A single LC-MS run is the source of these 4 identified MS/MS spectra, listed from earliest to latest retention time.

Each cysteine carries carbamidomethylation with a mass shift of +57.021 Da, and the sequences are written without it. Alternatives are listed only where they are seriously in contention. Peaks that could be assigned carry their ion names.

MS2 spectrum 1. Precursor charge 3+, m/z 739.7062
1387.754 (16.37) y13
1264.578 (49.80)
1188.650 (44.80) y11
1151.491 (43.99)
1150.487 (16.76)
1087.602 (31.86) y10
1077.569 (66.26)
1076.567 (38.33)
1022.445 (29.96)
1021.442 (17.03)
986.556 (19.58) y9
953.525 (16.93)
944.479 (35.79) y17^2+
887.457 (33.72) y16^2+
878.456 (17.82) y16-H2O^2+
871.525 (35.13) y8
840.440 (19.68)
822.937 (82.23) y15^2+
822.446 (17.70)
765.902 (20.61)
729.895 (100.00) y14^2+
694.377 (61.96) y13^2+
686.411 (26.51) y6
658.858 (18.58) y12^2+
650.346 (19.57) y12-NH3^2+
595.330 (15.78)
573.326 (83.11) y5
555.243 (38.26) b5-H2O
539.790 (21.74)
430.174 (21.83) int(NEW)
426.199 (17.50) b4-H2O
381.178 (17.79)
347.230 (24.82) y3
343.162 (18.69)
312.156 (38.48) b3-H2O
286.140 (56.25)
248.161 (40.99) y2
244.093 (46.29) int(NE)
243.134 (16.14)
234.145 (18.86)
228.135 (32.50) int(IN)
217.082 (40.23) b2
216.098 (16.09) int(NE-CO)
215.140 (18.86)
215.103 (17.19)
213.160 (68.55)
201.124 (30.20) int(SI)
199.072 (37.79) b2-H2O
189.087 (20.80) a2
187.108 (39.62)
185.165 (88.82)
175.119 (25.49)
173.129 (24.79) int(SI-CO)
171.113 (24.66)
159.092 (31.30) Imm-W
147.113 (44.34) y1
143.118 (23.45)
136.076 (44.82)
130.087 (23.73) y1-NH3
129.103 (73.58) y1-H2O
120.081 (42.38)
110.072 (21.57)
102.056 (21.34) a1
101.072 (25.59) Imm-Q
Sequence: Q[Deamidated]SINEWAAQTTDGKLPEVTK
Estimated probability: 98%
Not ruled out: none
Modifications: deamidation on Q1; Chemical formula: C96H153N25O35; Precursor mass error: +0.3 ppm; Share of listed intensity explained: 58%; Residues the ladder does not order: Q1-S2, G13-K14, P16-E17

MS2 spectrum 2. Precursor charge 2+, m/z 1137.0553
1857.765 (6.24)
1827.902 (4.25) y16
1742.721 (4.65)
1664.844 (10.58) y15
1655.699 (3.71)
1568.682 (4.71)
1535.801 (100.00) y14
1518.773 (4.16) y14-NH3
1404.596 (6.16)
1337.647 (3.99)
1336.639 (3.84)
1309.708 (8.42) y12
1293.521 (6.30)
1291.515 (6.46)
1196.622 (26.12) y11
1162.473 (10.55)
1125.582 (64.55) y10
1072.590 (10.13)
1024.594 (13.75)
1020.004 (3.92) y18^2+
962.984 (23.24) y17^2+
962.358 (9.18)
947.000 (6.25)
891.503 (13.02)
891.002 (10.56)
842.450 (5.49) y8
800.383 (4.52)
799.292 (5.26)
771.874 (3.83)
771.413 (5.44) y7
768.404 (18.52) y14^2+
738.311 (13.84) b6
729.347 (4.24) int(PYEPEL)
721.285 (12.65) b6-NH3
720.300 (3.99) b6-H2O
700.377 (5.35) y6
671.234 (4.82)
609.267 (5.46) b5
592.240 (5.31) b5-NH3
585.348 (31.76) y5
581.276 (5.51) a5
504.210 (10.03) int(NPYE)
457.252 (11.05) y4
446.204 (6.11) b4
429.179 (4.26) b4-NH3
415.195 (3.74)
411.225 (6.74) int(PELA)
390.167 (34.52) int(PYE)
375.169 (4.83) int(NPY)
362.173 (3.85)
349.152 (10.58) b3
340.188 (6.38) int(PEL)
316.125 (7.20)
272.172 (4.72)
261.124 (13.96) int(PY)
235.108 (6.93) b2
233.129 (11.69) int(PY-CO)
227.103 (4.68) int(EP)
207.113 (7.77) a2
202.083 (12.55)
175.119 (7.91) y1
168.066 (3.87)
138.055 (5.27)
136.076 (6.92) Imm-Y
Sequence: SFNPYEPELAPWAADKGPQR
Estimated probability: 99%
Not ruled out: none
Modifications: none; Chemical formula: C104H149N27O31; Precursor mass error: +2.1 ppm; Share of listed intensity explained: 74%; Residues the ladder does not order: S1-F2, P7-E8, P11-W12, G17-Q19

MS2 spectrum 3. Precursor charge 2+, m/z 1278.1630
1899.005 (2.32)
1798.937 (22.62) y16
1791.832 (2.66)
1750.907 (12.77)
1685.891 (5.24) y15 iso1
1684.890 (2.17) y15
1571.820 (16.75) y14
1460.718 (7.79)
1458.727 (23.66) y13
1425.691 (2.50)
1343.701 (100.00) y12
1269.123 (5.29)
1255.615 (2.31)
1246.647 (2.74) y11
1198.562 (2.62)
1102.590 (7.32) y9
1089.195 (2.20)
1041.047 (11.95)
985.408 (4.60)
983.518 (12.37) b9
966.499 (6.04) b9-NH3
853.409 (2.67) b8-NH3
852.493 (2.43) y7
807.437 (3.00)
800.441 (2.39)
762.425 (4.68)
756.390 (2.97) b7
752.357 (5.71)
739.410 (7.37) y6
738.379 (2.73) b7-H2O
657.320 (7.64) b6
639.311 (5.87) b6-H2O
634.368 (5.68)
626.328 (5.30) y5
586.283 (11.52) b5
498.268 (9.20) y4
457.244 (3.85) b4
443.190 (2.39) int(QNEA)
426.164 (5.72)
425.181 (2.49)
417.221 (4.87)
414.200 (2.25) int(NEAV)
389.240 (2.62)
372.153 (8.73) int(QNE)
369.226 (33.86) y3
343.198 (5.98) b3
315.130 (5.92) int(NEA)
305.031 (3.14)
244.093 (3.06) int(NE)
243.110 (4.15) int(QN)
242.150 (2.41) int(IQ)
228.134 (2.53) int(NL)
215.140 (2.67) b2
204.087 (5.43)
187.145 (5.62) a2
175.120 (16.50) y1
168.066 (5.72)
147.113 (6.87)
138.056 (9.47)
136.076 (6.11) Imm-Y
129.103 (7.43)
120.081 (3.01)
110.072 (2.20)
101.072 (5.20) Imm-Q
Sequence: TIQNEAVNLLDPGSSYLLQEPPR at M+1
Estimated probability: 90%
Not ruled out: none
Modifications: none; Chemical formula: C112H180N30O38; Share of listed intensity explained: 73%; Residues the ladder does not order: T1-I2, G13-S14, S15-Y16

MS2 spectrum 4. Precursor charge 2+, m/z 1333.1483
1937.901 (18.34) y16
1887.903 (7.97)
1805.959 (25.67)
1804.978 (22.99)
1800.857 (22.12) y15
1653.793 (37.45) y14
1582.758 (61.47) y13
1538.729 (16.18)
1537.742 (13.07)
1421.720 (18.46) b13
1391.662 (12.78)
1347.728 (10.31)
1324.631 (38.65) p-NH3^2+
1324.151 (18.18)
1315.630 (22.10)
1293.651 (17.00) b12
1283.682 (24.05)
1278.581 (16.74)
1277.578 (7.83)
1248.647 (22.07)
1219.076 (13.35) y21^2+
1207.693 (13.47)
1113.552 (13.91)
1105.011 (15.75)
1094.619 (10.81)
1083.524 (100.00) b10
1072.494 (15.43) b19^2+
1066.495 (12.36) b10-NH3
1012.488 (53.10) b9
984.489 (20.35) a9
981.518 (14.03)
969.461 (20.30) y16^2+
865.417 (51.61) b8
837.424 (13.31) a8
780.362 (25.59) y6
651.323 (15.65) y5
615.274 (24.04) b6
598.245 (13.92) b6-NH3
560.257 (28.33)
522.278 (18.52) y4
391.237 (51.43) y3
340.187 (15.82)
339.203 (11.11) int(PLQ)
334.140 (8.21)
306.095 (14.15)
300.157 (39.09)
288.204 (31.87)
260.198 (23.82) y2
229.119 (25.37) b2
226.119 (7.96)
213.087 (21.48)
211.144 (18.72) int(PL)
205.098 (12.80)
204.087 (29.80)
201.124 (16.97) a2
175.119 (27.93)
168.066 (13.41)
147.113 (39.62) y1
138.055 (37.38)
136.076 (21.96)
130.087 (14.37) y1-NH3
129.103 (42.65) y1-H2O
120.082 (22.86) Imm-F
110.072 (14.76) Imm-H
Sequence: N[Deamidated]ITNNGIHFAPLQTFTDEEMMIK
Estimated probability: 85%
Not ruled out: none
Modifications: deamidation on N1; Chemical formula: C117H181N29O38S2; Precursor mass error: +9.6 ppm; Share of listed intensity explained: 60%; Residues the ladder does not order: N1-I2, T3-G6, P11-L12, T14-D17

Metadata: Sampled organism(s): Homo sapiens. These are HCD spectra.